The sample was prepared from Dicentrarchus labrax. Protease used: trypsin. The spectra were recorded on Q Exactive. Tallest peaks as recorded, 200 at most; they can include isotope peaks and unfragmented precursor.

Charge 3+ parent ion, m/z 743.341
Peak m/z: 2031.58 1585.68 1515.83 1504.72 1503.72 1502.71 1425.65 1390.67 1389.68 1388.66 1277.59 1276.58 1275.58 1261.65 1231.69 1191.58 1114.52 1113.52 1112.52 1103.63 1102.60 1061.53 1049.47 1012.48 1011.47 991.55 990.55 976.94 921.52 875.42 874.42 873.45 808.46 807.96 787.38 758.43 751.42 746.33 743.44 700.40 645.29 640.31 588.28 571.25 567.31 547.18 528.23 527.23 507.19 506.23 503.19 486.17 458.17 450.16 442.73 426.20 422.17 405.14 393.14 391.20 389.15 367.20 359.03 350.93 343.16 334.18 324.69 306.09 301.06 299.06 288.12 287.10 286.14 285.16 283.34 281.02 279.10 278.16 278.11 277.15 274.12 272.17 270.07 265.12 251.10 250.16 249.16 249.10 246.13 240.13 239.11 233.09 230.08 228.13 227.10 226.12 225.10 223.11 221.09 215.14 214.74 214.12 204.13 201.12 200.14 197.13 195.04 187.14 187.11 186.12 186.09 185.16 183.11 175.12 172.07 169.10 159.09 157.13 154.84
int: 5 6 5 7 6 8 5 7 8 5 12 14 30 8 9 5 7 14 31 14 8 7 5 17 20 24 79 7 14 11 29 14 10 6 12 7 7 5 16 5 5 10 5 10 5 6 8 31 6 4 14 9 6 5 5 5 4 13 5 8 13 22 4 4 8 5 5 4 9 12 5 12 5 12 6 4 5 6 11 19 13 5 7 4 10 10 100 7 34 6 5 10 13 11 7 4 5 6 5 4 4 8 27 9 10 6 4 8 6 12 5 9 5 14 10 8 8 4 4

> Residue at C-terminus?
Lysine (K).

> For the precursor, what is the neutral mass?
Take the m/z, subtract 1.00728, multiply what remains by 3, and you get 2227.001 Da.

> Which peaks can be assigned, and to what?
ion	m/z
y2-H2O	186.12
y2-NH3	187.11
y2	204.13
a2	249.16
a2 M+1	250.16
b2	277.15
b2 M+1	278.16
internal GND	287.10
b3	334.18
y3	367.20
internal YNL	391.20
internal NDY	393.14
internal YGND	450.16
internal DYNL	506.23
internal NDYN	507.19
y4	527.23
y4 M+1	528.23
y5	640.31
y6	787.38
y7	874.42
y7 M+1	875.42
y8	1011.47
y8 M+1	1012.48
y9	1112.52
y9 M+1	1113.52
y9 M+2	1114.52
y10	1275.58
y10 M+1	1276.58
y10 M+2	1277.59
y11	1388.66
y12	1502.71
y12 M+1	1503.72
y12 M+2	1504.72

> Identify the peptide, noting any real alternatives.
LYGNDYNLYTHSFLC[Carbamidomethyl]YGK
Match confidence: very high, 99%

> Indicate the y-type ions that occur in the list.
y2, y3, y4, y5, y6, y7, y8, y9, y10, y11 and y12.

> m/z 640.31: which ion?
Ion y5 is the peak at m/z 640.31: the last 5 residues (LCYGK), charge 1+.

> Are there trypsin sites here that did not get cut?
Count: 0.